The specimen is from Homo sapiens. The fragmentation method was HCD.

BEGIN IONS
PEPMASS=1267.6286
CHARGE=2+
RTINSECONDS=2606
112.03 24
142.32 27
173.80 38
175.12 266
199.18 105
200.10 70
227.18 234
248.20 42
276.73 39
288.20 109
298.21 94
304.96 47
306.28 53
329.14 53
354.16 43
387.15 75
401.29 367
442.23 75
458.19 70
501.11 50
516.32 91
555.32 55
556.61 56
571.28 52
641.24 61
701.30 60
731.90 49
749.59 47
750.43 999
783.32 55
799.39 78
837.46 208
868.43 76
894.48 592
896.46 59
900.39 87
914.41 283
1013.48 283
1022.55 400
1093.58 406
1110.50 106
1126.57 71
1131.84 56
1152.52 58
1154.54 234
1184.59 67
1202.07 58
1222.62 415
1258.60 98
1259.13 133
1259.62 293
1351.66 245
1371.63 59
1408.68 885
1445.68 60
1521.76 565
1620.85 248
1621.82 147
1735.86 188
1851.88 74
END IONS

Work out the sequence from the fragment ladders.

Precursor m/z 1267.6286 at 2+ works out to 2533.243 Da neutral mass.

From a start of water plus a proton (19.018), the y ions read from the C-terminal end:
y1 175.12: +156.10 = R
y2 288.20: +113.08 = L/I
y3 401.29: +113.09 = L/I
y4 516.32: +115.03 = D
y6 750.43: +234.11 = maybe A + Y, or F + S, or H + P; order not shown
y7 837.46: +87.03 = S
y8 894.48: +57.02 = G
y9 1022.55: +128.07 = Q
y10 1093.58: +71.03 = A
y11 1222.62: +129.04 = E
y12 1351.66: +129.04 = E
y13 1408.68: +57.02 = G
y14 1521.76: +113.08 = L/I
y16 1735.86: +214.10 = maybe D + V; order not shown
From the last y ion to the intact peptide (MH+): 798.39 = a gap (residues unknown)

b ions read from the N-terminal end; the starting point is a proton (1.007):
b2 227.18: +226.17 = possibly L/I + L/I
b3 298.21: +71.03 = A
b5 555.32: +257.11 = maybe A + W, or E + Q; order not shown
b7 799.39: +244.07 = maybe D + E, or M(+15.99) + P; order not shown
b8 914.41: +115.02 = D
b9 1013.48: +99.07 = V
b10 1126.57: +113.09 = L/I

These singly charged ions give only part of the sequence: (226.17 Da)A(257.11 Da)(244.07 Da)DVLGEEAQGS(234.11 Da)DLLR. Leu and Ile weigh the same, so both are written L.

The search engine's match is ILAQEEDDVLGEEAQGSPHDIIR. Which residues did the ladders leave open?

IL accounts for the 226.17 gap (calc. 226.168).
QE accounts for the 257.11 gap (calc. 257.101).
ED accounts for the 244.07 gap (calc. 244.070).
PH accounts for the 234.11 gap (calc. 234.112).
Whole peptide: calculated 2533.230 Da, measured 2533.243.

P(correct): 0.99
Fragment ions: y1 at 175.12; a2 at 199.18; internal AQ at 200.10; b2 at 227.18; y2 at 288.20; b3 at 298.21; internal AQE at 329.14; internal QEE at 387.15; y3 at 401.29; internal LAQE at 442.23; internal AQEE at 458.19; y4 at 516.32; b5 at 555.32; y6 at 750.43; b7 at 799.39; y7 at 837.46; y16++ at 868.43; y8 at 894.48; b8 at 914.41; b9 at 1013.48; y9 at 1022.55; y10 at 1093.58; y20-NH3++ at 1110.50; b10 at 1126.57; y21++ at 1154.54; y22-H2O++ at 1202.07; y11 at 1222.62; parent-H2O++ at 1258.60; y12 at 1351.66; y13 at 1408.68; y14 at 1521.76; y15 at 1620.85; y16 at 1735.86